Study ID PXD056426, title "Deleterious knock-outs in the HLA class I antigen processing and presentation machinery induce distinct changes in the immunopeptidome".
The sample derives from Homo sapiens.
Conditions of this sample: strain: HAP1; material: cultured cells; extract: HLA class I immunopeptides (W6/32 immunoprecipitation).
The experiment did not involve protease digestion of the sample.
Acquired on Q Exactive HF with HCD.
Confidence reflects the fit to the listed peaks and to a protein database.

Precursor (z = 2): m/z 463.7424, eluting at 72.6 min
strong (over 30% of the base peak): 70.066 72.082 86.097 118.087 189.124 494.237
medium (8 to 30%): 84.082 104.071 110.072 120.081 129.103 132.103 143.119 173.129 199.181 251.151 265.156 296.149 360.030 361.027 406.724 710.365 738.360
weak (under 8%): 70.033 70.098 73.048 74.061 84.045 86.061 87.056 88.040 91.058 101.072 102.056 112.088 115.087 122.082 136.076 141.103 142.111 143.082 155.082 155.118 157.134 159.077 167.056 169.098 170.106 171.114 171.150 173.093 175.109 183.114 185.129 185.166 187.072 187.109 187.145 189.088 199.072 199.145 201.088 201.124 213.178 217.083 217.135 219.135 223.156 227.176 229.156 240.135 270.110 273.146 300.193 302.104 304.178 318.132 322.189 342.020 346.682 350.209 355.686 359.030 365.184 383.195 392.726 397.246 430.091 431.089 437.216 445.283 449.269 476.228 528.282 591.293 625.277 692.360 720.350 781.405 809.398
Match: HLADGPFAV 99%
Elemental formula: C43H63N11O12 | Theoretical neutral mass: 925.4658 Da | Precursor error: +4.8 ppm | Explained intensity: 63%
Assigned peaks:
- 70.066: imm. P
- 72.082: imm. V
- 86.097: imm. L/I
- 88.040: imm. D
- 110.072: imm. H
- 118.087: y1
- 120.081: imm. F
- 155.082: internal GP
- 157.134: internal LA-28
- 159.077: internal AD-28
- 171.114: y2-18
- 185.129: internal LA
- 187.072: internal AD
- 189.124: y2
- 223.156: a2
- 251.151: b2
- 270.110: internal DGP
- 296.149: b6^2+
- 304.178: b3-18
- 322.189: b3
- 437.216: b4
- 476.228: b5-18
- 494.237: b5
- 591.293: b6
- 710.365: a7
- 720.350: b7-18
- 738.360: b7
- 781.405: a8
- 809.398: b8